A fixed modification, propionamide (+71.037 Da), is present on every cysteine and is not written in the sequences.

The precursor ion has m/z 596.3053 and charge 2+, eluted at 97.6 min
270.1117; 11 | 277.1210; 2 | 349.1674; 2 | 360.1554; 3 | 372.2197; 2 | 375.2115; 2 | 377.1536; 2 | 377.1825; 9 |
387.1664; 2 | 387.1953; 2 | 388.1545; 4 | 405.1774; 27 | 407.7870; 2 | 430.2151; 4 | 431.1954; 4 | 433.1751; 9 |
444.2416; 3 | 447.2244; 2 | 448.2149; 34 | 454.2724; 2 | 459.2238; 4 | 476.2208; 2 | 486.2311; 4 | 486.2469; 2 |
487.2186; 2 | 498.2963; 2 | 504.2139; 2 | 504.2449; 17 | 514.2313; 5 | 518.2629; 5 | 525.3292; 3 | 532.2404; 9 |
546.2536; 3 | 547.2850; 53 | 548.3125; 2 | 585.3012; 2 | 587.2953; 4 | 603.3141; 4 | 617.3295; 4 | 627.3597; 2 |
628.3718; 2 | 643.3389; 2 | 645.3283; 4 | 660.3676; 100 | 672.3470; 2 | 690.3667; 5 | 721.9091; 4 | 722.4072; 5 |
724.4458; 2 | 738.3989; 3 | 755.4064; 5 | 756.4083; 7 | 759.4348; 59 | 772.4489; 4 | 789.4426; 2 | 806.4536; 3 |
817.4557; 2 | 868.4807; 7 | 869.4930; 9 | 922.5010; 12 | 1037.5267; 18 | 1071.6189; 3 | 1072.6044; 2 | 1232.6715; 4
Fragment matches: y3+ 377.1825; y4+ 448.2149; y5+ 547.2850; y6+ 660.3676; y7+ 759.4348; y8+ 922.5010; y9+ 1037.5267; b3+ 270.1117; b4+ 433.1751; b5+ 532.2404; b6+ 645.3283; y3-NH3+ 360.1554; y4-NH3+ 431.1954; y6-NH3+ 643.3389; b5-H2O+ 514.2313; a4+ 405.1774; a5+ 504.2449; a6+ 617.3295; prec-H2O++ 587.2953
Peptide matches:
1) GPDYVLVASDR (99%)
PTMs: none | Elemental formula: C52H82N14O18 | Mass error: +2.4 ppm | Intensity explained: 73% | Protein: Proteasome subunit beta type-2 (PSMB2, P49721) | Residues: 9-19 | Organism: Homo sapiens | Observed mass: 1190.596 Da

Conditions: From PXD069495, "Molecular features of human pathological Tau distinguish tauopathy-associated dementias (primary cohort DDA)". The sample derives from Homo sapiens. The sample: material: cerebral cortex; clinical group: chronic traumatic encephalopathy; extract: sarkosyl-insoluble fraction. Proteins were digested with trypsin. Data acquired on timsTOF Pro.